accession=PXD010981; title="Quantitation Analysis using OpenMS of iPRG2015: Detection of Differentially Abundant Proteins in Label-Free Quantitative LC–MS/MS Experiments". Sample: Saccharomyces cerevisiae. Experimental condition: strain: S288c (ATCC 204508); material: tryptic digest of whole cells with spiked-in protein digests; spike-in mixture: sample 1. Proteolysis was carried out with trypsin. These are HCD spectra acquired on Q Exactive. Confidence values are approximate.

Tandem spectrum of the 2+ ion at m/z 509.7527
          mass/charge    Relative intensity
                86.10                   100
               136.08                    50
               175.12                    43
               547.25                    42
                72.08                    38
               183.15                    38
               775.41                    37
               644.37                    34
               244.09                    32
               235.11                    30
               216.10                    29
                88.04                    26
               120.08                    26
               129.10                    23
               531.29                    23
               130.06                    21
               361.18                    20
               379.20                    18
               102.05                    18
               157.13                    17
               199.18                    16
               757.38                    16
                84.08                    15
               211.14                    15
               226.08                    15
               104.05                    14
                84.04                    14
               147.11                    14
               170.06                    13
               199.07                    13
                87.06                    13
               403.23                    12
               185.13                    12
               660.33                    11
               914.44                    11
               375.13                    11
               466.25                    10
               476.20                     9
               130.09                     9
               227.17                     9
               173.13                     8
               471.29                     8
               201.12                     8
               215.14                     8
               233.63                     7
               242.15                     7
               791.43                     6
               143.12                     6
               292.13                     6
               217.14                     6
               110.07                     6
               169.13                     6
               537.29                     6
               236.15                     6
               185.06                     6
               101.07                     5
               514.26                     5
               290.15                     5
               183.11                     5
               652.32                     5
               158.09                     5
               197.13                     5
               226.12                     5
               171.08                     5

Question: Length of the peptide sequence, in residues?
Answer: Number of residues: 8.

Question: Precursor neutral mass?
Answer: 1017.491 Da, found by subtracting 1.00728 from the m/z and multiplying the difference by 2.

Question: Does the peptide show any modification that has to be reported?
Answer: No, none to report.

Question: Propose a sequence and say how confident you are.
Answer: NEMLQIDR (0.99)

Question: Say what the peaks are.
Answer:
imm. E-H2O: 84.04
imm. L/I: 86.10
a1: 87.06
imm. D: 88.04
imm. Q: 101.07
imm. E: 102.05
imm. M: 104.05
y1-NH3: 158.09
y1: 175.12
a2: 216.10
b2-H2O: 226.08
b2: 244.09
y2: 290.15
b3: 375.13
y3: 403.23
y4-NH3: 514.26
y4: 531.29
y5: 644.37
y6: 775.41

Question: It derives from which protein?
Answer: Nuclear protein localization protein 4 (NPL4, P33755), residues 305 to 312.